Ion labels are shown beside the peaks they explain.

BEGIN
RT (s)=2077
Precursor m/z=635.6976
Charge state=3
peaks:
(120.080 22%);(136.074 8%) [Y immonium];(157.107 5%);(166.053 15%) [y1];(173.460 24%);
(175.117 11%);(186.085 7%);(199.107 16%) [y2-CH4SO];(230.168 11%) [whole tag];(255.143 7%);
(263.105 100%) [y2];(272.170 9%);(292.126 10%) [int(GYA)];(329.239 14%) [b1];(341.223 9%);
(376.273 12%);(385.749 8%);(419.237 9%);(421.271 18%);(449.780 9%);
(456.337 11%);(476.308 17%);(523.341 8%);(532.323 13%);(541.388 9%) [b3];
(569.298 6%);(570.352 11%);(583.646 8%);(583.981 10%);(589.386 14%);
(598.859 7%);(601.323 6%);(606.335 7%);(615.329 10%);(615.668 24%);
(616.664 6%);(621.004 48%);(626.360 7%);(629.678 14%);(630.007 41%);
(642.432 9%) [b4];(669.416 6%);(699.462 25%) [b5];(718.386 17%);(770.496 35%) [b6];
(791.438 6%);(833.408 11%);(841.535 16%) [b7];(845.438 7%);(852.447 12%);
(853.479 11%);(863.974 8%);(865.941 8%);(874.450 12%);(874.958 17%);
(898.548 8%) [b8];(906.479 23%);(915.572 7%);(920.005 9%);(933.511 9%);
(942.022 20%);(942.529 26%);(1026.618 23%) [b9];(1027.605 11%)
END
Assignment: (tmt)-VLVTGAAGQIGYALVPM(ox), 99%
Modifications: a TMT 6/10/11-plex tag on the N-terminus and oxidation on M17
Elemental formula: C84[13C]4H146N19[15N]O24S
Theoretical neutral mass: 1904.0644 Da
Precursor mass error: +3.4 ppm
Observed mass: 1904.071 Da
Cleavage: one end was not made by the enzyme

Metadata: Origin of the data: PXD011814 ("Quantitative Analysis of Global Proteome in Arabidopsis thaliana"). The sample was prepared from Arabidopsis thaliana. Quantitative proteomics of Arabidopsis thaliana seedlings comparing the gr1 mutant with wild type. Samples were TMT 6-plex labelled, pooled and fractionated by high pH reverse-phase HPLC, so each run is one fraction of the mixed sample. Experimental condition: material: seedling. Digestion enzyme: trypsin. Acquired on Q Exactive with HCD.